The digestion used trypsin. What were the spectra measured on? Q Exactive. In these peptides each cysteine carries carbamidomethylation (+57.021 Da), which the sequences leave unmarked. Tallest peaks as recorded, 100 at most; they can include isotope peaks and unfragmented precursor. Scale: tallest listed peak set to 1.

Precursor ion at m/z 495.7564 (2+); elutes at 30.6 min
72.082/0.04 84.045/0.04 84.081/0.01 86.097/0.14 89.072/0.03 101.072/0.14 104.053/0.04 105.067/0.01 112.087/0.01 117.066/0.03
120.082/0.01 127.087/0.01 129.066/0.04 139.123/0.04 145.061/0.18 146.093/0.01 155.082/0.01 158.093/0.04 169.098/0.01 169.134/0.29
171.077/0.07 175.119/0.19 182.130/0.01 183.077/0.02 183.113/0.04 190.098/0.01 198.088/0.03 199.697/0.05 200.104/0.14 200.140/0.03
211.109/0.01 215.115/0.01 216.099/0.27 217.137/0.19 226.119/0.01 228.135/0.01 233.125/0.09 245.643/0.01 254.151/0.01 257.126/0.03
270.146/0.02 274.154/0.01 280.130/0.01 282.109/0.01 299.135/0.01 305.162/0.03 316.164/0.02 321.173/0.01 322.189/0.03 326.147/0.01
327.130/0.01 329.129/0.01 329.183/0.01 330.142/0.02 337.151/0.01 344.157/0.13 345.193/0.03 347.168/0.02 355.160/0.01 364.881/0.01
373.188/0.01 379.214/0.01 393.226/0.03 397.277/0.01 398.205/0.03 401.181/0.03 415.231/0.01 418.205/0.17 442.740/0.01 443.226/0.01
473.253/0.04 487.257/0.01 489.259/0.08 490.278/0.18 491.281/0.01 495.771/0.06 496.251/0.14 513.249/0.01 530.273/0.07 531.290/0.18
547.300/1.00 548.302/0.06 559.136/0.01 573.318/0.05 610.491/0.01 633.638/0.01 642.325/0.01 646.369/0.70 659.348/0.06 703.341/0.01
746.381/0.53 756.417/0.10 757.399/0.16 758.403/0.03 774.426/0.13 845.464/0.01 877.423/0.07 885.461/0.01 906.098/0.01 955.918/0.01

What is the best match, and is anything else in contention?
LMSQIAGDR 0.99

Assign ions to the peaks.
- y1, 175.12
- y3, 347.17
- y4, 418.21
- y5, 531.29
- y6, 659.35
- y7, 746.38
- y8, 877.42
- y1-NH3, 158.09
- y3-NH3, 330.14
- y4-NH3, 401.18
- y6-NH3, 642.33
- y6-H2O++, 321.17
- a2, 217.14
- SQI internal, 329.18
- imm Q-NH3, 84.05
- imm L/I, 86.10
- imm Q, 101.07
- imm M, 104.05
- imm R-NH3, 112.09

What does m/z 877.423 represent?
m/z 877.423 is labelled y8, which refers to the last 8 residues (MSQIAGDR), charge 1+.